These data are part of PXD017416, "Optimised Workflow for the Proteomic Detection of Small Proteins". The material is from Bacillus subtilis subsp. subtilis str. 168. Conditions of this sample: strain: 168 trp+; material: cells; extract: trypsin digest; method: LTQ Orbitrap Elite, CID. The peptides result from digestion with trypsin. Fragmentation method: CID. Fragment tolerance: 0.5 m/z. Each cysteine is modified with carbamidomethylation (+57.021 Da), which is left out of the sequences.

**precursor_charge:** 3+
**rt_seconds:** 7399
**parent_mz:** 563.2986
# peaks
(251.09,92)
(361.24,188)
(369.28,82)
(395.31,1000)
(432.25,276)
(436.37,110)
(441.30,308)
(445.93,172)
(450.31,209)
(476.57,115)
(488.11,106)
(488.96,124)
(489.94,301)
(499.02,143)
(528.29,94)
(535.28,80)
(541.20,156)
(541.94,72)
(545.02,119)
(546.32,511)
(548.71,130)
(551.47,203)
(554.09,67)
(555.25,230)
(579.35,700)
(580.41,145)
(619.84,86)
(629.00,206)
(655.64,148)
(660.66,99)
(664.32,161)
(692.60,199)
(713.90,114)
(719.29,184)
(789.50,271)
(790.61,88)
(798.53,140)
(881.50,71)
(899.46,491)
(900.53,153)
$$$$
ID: GIDHDLFTPIFAVSR
Confidence in the match: secure, 99%
PTMs: none
Calculated monoisotopic mass: 1686.8730 Da
Precursor mass error: +0.6 ppm
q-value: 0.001
From protein: Citrate synthase 2 (citZ, P39120)
Protein positions: 319-333
Taxon: Bacillus subtilis
Peptide ends: one end was not made by the enzyme
Order not fixed by the main ion series: G1-F7, S14-R15
Fragment ions:
361.24	y3
432.25	y4
579.35	y5
789.50	y7
395.31	y7(2+)
445.93	y8(2+)
798.53	b7
899.46	b8
450.31	b8(2+)
499.02	b9(2+)
555.25	b10(2+)
629.00	b11(2+)
664.32	b12(2+)
713.90	b13(2+)
881.50	b8-H2O
441.30	b8-H2O(2+)
489.94	b9-H2O(2+)
546.32	b10-H2O(2+)
619.84	b11-H2O(2+)
580.41	y5 iso1
790.61	y7 iso1
900.53	b8 iso1